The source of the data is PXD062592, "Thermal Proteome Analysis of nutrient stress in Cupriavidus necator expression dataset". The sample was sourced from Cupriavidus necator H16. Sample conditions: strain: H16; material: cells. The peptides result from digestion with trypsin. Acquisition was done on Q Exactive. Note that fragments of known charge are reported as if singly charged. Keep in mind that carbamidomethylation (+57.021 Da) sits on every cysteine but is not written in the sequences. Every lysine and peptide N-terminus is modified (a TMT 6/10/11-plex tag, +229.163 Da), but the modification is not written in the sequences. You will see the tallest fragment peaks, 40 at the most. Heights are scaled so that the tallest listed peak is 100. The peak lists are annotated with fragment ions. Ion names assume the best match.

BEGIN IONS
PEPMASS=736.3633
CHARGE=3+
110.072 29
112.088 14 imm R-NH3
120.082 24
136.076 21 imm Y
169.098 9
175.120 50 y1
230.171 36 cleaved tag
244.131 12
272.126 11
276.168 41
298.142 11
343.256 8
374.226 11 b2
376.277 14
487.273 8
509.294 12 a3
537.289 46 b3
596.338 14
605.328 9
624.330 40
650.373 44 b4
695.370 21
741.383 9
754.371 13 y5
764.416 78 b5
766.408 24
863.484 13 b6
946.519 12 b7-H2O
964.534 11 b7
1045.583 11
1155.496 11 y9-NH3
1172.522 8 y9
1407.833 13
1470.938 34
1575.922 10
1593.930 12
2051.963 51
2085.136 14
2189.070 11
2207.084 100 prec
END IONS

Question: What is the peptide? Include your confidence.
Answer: GSYLNVTAGTMEEMYRR (99%)

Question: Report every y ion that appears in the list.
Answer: y1, y5 and y9.